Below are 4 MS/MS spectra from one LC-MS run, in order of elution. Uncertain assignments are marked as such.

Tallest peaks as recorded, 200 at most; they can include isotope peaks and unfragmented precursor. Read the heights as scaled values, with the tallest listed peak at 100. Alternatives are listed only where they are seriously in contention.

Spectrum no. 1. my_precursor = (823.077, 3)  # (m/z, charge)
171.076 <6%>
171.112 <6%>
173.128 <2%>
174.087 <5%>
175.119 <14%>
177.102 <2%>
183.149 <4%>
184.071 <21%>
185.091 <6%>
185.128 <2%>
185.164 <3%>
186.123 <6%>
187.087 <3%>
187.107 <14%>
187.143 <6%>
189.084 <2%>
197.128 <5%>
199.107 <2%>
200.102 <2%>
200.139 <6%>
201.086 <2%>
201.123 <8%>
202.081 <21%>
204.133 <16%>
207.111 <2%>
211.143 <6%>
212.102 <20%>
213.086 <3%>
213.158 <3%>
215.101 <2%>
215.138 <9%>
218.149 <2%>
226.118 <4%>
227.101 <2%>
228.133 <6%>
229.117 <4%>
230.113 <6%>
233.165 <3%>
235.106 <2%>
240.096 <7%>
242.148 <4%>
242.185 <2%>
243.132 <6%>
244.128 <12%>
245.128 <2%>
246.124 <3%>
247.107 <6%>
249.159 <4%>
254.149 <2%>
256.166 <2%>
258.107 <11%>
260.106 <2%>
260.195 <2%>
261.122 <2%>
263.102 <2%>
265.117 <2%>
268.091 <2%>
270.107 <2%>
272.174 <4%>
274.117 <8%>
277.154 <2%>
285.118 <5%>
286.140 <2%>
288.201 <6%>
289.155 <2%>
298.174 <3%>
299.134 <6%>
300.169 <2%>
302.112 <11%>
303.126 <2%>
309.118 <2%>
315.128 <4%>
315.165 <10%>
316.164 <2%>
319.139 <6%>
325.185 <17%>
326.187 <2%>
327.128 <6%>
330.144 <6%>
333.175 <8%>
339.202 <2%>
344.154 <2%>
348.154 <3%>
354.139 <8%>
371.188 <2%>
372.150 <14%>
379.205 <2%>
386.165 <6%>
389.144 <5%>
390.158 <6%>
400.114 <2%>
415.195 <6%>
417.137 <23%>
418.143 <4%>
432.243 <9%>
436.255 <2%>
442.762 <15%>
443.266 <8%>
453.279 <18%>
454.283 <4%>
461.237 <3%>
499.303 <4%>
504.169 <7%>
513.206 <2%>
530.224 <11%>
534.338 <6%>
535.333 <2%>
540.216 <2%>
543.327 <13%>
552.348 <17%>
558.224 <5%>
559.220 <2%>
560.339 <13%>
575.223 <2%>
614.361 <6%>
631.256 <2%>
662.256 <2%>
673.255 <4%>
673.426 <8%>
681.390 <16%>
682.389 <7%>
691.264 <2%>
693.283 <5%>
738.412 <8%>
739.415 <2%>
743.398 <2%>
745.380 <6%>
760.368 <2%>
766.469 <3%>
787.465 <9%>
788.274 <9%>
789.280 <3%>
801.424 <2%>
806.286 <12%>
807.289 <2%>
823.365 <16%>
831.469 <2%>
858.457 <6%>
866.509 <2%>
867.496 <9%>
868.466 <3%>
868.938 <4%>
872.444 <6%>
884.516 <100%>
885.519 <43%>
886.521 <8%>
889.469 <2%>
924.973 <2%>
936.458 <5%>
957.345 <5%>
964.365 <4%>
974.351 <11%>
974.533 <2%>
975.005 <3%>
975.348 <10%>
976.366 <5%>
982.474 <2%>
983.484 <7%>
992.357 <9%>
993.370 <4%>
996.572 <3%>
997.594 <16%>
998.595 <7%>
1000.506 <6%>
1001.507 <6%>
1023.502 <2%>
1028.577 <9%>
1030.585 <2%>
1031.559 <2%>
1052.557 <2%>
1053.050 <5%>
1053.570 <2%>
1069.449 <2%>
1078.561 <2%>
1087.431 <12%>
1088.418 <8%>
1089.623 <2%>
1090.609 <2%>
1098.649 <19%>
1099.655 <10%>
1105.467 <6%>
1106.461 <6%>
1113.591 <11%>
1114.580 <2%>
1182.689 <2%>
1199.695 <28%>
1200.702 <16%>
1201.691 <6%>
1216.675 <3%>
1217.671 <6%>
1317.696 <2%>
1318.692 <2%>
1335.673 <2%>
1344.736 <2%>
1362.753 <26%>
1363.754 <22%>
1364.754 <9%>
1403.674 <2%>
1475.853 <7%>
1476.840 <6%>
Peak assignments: 204.133 y2; 333.175 y3; 432.243 y4; 560.339 y5; 673.426 y6; 787.465 y7; 884.516 y8; 442.762 y8 2+; 997.594 y9; 499.303 y9 2+; 1098.649 y10; 1199.695 y11; 1362.753 y12; 1475.853 y13; 831.469 y14 2+; 202.081 b2; 303.126 b3; 390.158 b4; 691.264 b6; 806.286 b7; 992.357 b8; 1105.467 b9; 186.123 y2-H2O; 187.107 y2-NH3; 315.165 y3-H2O; 866.509 y8-H2O; 867.496 y8-NH3; 1344.736 y12-H2O; 184.071 b2-H2O; 285.118 b3-H2O; 372.150 b4-H2O; 558.224 b5-H2O; 673.255 b6-H2O; 788.274 b7-H2O; 974.351 b8-H2O; 1087.431 b9-H2O; 174.087 a2; 171.076 internal-TS-H2O; 183.149 internal-LP-CO; 187.143 internal-TL-CO; 189.084 internal-TS; 197.128 internal-TL-H2O; 200.139 internal-NL-CO; 201.123 internal-VE-CO; 211.143 internal-LP; 212.102 internal-PN; 215.138 internal-TL; 228.133 internal-NL; 229.117 internal-VE; 242.185 internal-LK; 246.124 internal-SW-CO; 247.107 internal-YT-H2O; 249.159 internal-LY-CO; 265.117 internal-YT; 272.174 internal-WL-CO; 274.117 internal-SW; 277.154 internal-LY; 286.140 internal-VEG; 300.169 internal-WL; 302.112 internal-WD; 325.185 internal-LPN; 389.144 internal-SWD; 415.195 internal-DWL; 417.137 internal-WDD; 453.279 internal-PNLK; 504.169 internal-SWDD; 530.224 internal-DDWL; 552.348 internal-PNLKV; 681.390 internal-PNLKVE; 326.187 internal-LPN isotope; 418.143 internal-WDD isotope; 443.266 y8 2+ isotope; 454.283 internal-PNLK isotope; 682.389 internal-PNLKVE isotope; 789.280 b7-H2O isotope; 807.289 b7 isotope; 885.519 y8 isotope; 886.521 y8 2nd isotope; 975.348 b8-H2O isotope; 998.595 y9 isotope; 1099.655 y10 isotope; 1106.461 b9 isotope; 1200.702 y11 isotope; 1363.754 y12 isotope; 1364.754 y12 2nd isotope
Leading candidate: (cam)-SGTSWDDWLYTTLPNLKVEGK (moderate)

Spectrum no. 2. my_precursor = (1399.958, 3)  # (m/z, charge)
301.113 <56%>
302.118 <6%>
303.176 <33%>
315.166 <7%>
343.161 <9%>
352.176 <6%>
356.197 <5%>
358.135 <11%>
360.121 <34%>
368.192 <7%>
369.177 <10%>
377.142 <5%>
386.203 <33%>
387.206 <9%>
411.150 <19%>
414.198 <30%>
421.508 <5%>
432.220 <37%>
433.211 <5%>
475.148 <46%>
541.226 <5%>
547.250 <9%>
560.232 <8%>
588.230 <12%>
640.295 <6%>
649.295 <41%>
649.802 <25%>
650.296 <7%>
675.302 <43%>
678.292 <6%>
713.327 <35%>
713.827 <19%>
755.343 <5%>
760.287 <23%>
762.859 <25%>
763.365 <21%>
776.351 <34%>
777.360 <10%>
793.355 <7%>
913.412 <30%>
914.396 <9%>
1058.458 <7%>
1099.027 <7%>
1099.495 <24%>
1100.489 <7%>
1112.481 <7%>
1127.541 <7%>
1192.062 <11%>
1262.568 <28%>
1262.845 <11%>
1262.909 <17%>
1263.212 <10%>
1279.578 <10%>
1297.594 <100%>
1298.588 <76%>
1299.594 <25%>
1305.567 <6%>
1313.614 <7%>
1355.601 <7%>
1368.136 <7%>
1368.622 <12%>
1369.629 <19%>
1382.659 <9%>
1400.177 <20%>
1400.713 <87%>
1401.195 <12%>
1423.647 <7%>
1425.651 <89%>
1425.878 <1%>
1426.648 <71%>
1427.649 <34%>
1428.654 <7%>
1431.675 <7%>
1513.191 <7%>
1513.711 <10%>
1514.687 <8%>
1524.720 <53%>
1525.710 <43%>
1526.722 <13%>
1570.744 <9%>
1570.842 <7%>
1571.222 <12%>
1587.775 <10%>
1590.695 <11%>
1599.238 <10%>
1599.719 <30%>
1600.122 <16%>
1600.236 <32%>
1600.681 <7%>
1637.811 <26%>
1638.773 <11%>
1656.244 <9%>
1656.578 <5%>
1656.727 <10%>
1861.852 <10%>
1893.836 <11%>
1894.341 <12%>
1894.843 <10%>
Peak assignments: 303.176 y2; 432.220 y3; 547.250 y4; 675.302 y6; 776.351 y7; 913.412 y8; 1099.495 y9; 1297.594 y11; 649.295 y11 2+; 1425.651 y13; 713.327 y13 2+; 1524.720 y14; 762.859 y14 2+; 1637.811 y15; 1513.191 y27 2+; 1570.744 y28 2+; 1599.238 y29 2+; 301.113 b4; 414.198 b5; 1058.458 b11; 1279.578 y11-H2O; 640.295 y11-H2O 2+; 1590.695 y29-NH3 2+; 386.203 a5; 343.161 internal-GLD(cam); 360.121 internal-PM(ox)D; 387.206 internal-C(cam)LI; 475.148 internal-PM(ox)DD; 588.230 internal-PM(ox)DDI; 302.118 b4 isotope; 649.802 y11 2+ isotope; 713.827 y13 2+ isotope; 763.365 y14 2+ isotope; 777.360 y7 isotope; 1100.489 y9 isotope; 1298.588 y11 isotope; 1299.594 y11 2nd isotope; 1426.648 y13 isotope; 1427.649 y13 2nd isotope; 1428.654 y13 3rd isotope; 1525.710 y14 isotope; 1526.722 y14 2nd isotope
Leading candidate: AGGDLPM(ox)DDIGDATNEEVEGLD(cam)C(cam)LIVGAPTWHTGADEQR (very low); or AGGDLPM(ox)DDIGDATNE(cam)EVEGLDC(cam)LIVGAPTWHTGADEQR (very low); or AGGDLPM(ox)DDIGDATNEE(cam)VEGLDC(cam)LIVGAPTWHTGADEQR (very low); or AGGDLPM(ox)DDIGDATNEEVE(cam)GLDC(cam)LIVGAPTWHTGADEQR (very low)

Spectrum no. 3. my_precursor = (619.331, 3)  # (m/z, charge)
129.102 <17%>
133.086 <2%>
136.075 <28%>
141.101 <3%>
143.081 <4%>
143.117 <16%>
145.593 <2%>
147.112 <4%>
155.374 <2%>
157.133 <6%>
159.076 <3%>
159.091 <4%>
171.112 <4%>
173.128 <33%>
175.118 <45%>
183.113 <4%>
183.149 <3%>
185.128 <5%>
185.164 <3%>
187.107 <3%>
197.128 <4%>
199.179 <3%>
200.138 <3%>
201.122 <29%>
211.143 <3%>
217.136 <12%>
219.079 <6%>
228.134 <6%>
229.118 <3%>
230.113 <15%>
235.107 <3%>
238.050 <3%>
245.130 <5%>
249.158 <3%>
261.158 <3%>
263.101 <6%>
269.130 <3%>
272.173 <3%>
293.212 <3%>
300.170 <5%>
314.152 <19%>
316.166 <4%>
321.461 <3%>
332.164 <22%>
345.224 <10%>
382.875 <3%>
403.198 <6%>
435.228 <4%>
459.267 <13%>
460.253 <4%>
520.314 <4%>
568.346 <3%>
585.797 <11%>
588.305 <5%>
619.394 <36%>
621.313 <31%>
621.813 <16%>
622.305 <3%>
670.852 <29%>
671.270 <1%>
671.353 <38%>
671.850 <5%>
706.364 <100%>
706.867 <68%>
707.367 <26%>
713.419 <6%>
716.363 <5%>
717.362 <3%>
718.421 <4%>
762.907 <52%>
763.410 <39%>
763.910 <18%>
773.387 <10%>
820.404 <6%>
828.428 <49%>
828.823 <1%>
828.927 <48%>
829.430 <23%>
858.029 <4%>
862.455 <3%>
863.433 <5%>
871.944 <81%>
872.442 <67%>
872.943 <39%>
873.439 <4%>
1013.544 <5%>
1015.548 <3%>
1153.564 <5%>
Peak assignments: no assignments
Leading candidate: not identified

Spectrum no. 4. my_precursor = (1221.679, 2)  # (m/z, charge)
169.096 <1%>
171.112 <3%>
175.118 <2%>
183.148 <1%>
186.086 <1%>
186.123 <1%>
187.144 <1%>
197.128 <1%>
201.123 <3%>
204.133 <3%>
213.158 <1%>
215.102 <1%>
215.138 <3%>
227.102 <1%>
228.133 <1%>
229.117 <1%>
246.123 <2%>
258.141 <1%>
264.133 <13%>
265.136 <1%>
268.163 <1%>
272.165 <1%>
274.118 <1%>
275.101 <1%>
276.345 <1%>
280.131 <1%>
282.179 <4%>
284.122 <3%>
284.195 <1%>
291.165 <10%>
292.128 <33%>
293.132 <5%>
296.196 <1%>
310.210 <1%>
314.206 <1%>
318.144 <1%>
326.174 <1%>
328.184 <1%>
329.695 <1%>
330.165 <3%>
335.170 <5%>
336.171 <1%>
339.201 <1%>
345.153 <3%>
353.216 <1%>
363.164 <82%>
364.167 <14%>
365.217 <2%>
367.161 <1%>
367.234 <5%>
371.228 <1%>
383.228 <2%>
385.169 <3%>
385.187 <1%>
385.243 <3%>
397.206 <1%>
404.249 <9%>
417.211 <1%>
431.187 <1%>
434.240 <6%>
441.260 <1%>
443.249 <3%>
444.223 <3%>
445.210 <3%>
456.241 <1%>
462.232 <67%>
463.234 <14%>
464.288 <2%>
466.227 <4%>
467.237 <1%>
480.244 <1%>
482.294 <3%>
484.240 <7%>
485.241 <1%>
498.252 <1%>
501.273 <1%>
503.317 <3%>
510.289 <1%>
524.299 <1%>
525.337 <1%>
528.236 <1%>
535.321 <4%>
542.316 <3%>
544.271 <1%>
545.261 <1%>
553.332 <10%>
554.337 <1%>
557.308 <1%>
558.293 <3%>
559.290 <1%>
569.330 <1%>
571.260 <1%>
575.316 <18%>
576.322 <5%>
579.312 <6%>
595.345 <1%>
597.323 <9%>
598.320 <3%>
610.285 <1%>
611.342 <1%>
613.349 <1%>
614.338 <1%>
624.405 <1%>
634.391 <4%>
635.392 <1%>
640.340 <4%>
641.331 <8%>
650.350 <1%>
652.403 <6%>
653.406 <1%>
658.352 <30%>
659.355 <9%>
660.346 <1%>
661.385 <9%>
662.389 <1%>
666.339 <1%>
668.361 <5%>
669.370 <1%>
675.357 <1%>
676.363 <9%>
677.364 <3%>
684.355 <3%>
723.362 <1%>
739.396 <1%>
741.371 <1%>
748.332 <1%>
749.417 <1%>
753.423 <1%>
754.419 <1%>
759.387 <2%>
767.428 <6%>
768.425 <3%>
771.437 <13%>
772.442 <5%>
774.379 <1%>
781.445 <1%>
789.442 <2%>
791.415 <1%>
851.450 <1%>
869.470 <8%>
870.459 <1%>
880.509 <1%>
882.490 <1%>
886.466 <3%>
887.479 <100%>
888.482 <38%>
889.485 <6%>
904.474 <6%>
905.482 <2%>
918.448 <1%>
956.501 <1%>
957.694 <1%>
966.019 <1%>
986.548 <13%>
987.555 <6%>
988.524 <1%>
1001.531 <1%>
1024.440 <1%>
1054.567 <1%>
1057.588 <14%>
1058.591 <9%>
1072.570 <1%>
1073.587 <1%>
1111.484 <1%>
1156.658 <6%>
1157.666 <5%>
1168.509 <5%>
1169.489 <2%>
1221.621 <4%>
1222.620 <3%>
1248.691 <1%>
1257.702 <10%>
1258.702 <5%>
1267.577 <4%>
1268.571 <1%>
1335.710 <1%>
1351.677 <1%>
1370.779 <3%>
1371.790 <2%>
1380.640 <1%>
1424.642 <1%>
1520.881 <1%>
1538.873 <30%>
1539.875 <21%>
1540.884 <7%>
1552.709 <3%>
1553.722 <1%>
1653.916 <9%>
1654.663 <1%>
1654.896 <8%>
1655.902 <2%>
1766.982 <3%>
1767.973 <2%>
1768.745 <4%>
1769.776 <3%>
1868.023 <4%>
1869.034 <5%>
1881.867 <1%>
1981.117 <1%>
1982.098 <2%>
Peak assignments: 204.133 y2; 291.165 y3; 404.249 y4; 503.317 y5; 661.385 y7; 887.479 y9; 986.548 y10; 1057.588 y11; 1156.658 y12; 1257.702 y13; 1370.779 y14; 1538.873 y16; 1766.982 y18; 1868.023 y19; 1981.117 y20; 292.128 b2; 363.164 b3; 462.232 b4; 575.316 b5; 676.363 b6; 789.442 b7; 904.474 b8; 1001.531 b9; 1072.570 b10; 186.123 y2-H2O; 869.470 y9-H2O; 870.459 y9-NH3; 274.118 b2-H2O; 345.153 b3-H2O; 444.223 b4-H2O; 557.308 b5-H2O; 658.352 b6-H2O; 771.437 b7-H2O; 886.466 b8-H2O; 264.133 a2; 335.170 a3; 434.240 a4; 169.096 internal-PA; 171.112 internal-AV; 187.144 internal-LT-CO; 197.128 internal-VP; 201.123 internal-TV; 213.158 internal-VL; 215.138 internal-LT; 227.102 internal-PE; 229.117 internal-LD; 268.163 internal-AVP; 282.179 internal-PAL; 284.122 internal-DPA; 284.195 internal-AVL; 296.196 internal-VLT-H2O; 314.206 internal-VLT; 330.165 internal-TLD; 367.234 internal-VAVP; 371.228 internal-TVAV; 383.228 internal-PALT; 385.169 internal-PEGT; 385.243 internal-AVLT; 397.206 internal-LDPA; 443.249 internal-LTLD; 482.294 internal-PALTV; 484.240 internal-PEGTV; 553.332 internal-PALTVA; 597.323 internal-PEGTVI; 265.136 a2 isotope; 293.132 b2 isotope; 336.171 a3 isotope; 364.167 b3 isotope; 463.234 b4 isotope; 485.241 internal-PEGTV isotope; 554.337 internal-PALTVA isotope; 576.322 b5 isotope; 659.355 b6-H2O isotope; 662.389 y7 isotope; 677.364 b6 isotope; 772.442 b7-H2O isotope; 888.482 y9 isotope; 889.485 y9 2nd isotope; 905.482 b8 isotope; 987.555 y10 isotope; 1058.591 y11 isotope; 1157.666 y12 isotope; 1258.702 y13 isotope; 1371.790 y14 isotope; 1539.875 y16 isotope; 1540.884 y16 2nd isotope; 1767.973 y18 isotope; 1869.034 y19 isotope
Leading candidate: (cam)-SFAVLTLDPALTVAVPEGTVISGK (moderate)

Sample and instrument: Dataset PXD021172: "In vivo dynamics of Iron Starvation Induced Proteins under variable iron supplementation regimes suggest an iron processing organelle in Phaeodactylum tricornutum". The sample was prepared from Phaeodactylum tricornutum. Sample details: material: cells. The protein sample was treated with trypsin for digestion. Data were collected on Q Exactive Plus.